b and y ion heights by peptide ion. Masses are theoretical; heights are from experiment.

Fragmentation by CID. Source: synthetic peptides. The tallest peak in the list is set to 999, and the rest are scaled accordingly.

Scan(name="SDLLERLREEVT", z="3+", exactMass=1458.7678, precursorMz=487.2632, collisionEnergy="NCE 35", m_z=[203.066, 219.134, 316.150, 317.164, 348.177, 357.693, 414.235, 429.234, 451.756, 477.219, 492.285, 516.278, 556.807, 558.277, 572.820, 621.328, 629.362, 633.320, 686.875, 714.378, 746.404, 827.462], I=[173, 28, 90, 16, 3, 10, 87, 48, 45, 5, 16, 288, 50, 17, 426, 548, 999, 8, 111, 3, 6, 2], annotation=["b2", "y2", "b3", "y5²⁺", "y3", "b6²⁺", "b7²⁺", "b4", "y7²⁺", "y4", "b8²⁺", "y8²⁺", "b9²⁺", "b5", "y9²⁺", "b10²⁺", "y10²⁺", "y5", "y11²⁺", "b6", "y6", "b7"])

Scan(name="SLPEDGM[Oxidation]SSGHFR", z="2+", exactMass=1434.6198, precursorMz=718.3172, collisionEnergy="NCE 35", m_z=[201.123, 298.176, 322.187, 345.670, 419.187, 427.219, 447.698, 459.246, 505.211, 516.268, 542.246, 557.727, 569.733, 599.267, 603.300, 618.259, 631.261, 674.801, 690.332, 746.303, 833.335, 837.367, 894.389, 920.367, 977.388, 1009.416, 1114.447, 1138.458, 1235.511, 1261.515], I=[1, 2, 9, 1, 1, 3, 4, 5, 10, 16, 8, 1, 1, 2, 15, 999, 1, 23, 28, 2, 2, 6, 66, 4, 3, 30, 13, 9, 37, 9], annotation=["b2", "b3", "y2", "y6²⁺", "y7²⁺", "b4", "y8²⁺", "y3", "y9²⁺", "y4", "b5", "b11²⁺", "y10²⁺", "b6", "y5", "y11²⁺", "b12²⁺", "y12²⁺", "y6", "b7", "b8", "y7", "y8", "b9", "b10", "y9", "b11", "y10", "y11", "b12"])

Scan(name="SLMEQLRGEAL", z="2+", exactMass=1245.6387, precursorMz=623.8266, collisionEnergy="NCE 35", m_z=[201.123, 203.139, 273.156, 329.698, 332.164, 332.182, 389.203, 393.727, 429.729, 458.239, 458.248, 461.206, 522.761, 523.769, 545.304, 558.279, 580.311, 589.265, 658.388, 702.349, 786.447, 858.450, 915.472, 915.489, 1044.514, 1046.530, 1115.551], I=[47, 123, 1, 1, 40, 40, 92, 5, 15, 109, 109, 56, 177, 302, 263, 999, 16, 61, 178, 101, 144, 319, 225, 225, 400, 140, 80], annotation=["b2", "y2", "y5²⁺", "y6²⁺", "b3", "y3", "y4", "y7²⁺", "b7²⁺", "b8²⁺", "y8²⁺", "b4", "b9²⁺", "y9²⁺", "y5", "b10²⁺", "y10²⁺", "b5", "y6", "b6", "y7", "b7", "b8", "y8", "b9", "y9", "b10"])